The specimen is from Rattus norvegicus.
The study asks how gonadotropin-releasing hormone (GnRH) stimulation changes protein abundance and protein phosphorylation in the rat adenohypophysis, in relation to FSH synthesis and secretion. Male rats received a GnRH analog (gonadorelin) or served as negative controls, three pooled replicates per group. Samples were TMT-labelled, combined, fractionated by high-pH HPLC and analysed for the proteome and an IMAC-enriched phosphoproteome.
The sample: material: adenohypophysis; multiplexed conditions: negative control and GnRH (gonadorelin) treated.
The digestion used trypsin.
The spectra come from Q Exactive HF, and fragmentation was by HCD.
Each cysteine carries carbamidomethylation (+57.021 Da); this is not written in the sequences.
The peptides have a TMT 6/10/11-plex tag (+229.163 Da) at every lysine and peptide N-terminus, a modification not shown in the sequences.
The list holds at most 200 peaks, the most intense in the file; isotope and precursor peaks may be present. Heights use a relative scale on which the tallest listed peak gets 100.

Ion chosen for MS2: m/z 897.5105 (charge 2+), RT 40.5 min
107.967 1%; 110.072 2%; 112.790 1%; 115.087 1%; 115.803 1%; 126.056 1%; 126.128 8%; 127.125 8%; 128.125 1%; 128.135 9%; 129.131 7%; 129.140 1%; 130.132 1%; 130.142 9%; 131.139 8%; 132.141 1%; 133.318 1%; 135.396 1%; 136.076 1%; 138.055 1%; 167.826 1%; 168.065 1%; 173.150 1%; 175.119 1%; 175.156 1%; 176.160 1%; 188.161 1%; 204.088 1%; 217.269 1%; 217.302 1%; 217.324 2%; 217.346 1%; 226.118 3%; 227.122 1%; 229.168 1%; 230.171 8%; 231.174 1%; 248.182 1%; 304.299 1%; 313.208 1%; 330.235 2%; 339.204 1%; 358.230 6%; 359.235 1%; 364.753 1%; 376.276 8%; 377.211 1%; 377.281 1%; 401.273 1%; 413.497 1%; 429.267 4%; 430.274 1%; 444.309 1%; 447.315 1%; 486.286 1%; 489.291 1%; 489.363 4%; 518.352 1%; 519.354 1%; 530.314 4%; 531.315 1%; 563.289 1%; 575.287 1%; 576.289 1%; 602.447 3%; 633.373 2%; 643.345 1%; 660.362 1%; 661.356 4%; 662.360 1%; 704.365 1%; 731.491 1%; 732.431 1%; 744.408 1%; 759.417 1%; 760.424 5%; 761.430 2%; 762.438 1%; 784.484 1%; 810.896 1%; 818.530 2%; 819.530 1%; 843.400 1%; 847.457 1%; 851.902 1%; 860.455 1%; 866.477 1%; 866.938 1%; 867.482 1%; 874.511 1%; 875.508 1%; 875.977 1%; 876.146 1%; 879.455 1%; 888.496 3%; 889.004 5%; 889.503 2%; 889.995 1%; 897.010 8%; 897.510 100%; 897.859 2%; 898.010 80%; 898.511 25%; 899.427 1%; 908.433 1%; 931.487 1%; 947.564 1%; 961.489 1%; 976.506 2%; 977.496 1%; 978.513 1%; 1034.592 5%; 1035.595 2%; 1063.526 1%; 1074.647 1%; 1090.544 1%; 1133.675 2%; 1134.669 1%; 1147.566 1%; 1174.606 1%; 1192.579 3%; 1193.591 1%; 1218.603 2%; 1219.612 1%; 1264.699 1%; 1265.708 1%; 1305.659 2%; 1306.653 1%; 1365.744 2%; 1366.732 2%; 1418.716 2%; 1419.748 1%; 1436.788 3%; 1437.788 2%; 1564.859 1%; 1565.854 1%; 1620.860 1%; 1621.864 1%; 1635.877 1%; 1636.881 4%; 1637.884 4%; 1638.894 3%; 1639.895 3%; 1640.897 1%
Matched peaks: [(376.276, "y1"), (489.363, "y2"), (602.447, "y3"), (731.491, "y4"), (818.530, "y5"), (947.564, "y6"), (1034.592, "y7"), (1133.675, "y8"), (1264.699, "y9"), (1365.744, "y10"), (1436.788, "y11"), (358.230, "b1"), (429.267, "b2"), (530.314, "b3"), (661.356, "b4"), (760.424, "b5"), (847.457, "b6"), (976.506, "b7"), (1063.526, "b8"), (1192.579, "b9"), (1305.659, "b10"), (1418.716, "b11"), (1419.748, "y11-NH3"), (643.345, "b4-H2O"), (330.235, "a1"), (401.273, "a2"), (732.431, "a5"), (888.496, "prec-H2O^2"), (889.004, "prec-NH3^2"), (897.510, "prec^2"), (230.171, "tag ion"), (126.128, "tag reporter"), (127.125, "tag reporter"), (128.125, "tag reporter"), (128.135, "tag reporter"), (129.131, "tag reporter"), (129.140, "tag reporter"), (130.132, "tag reporter"), (130.142, "tag reporter"), (131.139, "tag reporter"), (132.141, "tag reporter+i"), (231.174, "tag ion+i"), (359.235, "b1+i"), (377.281, "y1+i"), (430.274, "b2+i"), (531.315, "b3+i"), (662.360, "b4+i"), (761.430, "b5+i"), (762.438, "b5+2i"), (819.530, "y5+i"), (889.503, "prec-NH3^2+i"), (898.010, "prec^2+i"), (898.511, "prec^2+2i"), (1035.595, "y7+i"), (1134.669, "y8+i"), (1193.591, "b9+i"), (1265.708, "y9+i"), (1306.653, "b10+i"), (1437.788, "y11+i")]
Suggested sequence: QATMVSESEILK, secure, 99%
Modifications: only the fixed ones
Theoretical neutral mass: 1793.0010 Da
Cleavages seen: 11 of 11
Measured neutral mass: 1793.006 Da
Order not shown by the fragments: none